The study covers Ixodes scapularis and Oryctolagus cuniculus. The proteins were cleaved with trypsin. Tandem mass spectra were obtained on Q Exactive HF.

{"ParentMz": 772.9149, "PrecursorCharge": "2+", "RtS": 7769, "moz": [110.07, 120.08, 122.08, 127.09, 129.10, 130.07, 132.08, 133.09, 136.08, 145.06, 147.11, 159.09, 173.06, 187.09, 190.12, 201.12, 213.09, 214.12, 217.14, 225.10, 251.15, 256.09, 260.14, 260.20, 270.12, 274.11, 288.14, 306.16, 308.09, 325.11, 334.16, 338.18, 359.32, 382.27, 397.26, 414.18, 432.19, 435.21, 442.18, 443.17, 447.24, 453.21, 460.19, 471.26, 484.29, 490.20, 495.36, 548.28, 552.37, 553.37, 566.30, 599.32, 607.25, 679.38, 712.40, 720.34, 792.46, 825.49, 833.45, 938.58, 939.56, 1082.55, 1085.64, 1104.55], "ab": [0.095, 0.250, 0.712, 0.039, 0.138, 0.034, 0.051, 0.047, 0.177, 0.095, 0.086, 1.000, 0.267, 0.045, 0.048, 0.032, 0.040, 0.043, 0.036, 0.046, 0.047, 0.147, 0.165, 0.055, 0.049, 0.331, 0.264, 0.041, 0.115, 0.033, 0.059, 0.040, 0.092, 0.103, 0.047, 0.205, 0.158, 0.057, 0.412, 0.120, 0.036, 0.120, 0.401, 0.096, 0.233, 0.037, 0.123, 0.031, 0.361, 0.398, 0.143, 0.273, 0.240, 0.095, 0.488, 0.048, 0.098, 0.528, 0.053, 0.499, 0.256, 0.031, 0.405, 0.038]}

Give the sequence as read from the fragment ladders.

With m/z 772.9149 and charge 2+, the precursor has a neutral mass of 1543.815 Da.

y series, read from the C-terminus, starting from water plus a proton (19.018):
y1 147.11: +128.09 = K
y2 260.20: +113.09 = L/I
y3 397.26: +137.06 = H
y4 484.29: +87.03 = S
y5 599.32: +115.03 = D
y6 712.40: +113.08 = L/I
y7 825.49: +113.09 = L/I
y8 938.58: +113.09 = L/I
y9 1085.64: +147.06 = F
Remainder from the last y ion to MH+: 459.18 = a gap that this step does not resolve

b ions: N-terminus first, starting mass one proton (1.007):
b 173.06: +172.05 = perhaps D + G (order unknown)
b 274.11: +101.05 = T
b 460.19: +186.08 = W
b 607.25: +147.06 = F
b 720.34: +113.09 = L/I

What the steps support is (172.05 Da)TWFLLLDSHLK; they leave the rest open. Leu and Ile weigh the same, so both are written L.

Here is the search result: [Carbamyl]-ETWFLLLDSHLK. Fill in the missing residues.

172.05 Da is [Carbamyl]-E, whose residues add up to 172.048.
Peptide mass: 1543.803 Da (calculated).

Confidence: 90%
Annotated peaks: {"110.07": "Imm-H", "120.08": "Imm-F", "129.10": "y1-H2O", "145.06": "a1", "147.11": "y1", "159.09": "Imm-W", "173.06": "b1", "225.10": "SH internal", "251.15": "HL internal", "256.09": "b2-H2O", "260.14": "TW-CO internal", "260.20": "y2", "270.12": "TW-H2O internal", "274.11": "b2", "288.14": "TW internal", "306.16": "WF-CO internal", "334.16": "WF internal", "338.18": "SHL internal", "397.26": "y3", "432.19": "a3", "435.21": "TWF internal", "442.18": "b3-H2O", "447.24": "WFL internal", "453.21": "LDSH internal", "460.19": "b3", "484.29": "y4", "599.32": "y5", "607.25": "b4", "712.40": "y6", "720.34": "b5", "825.49": "y7", "938.58": "y8", "1085.64": "y9"}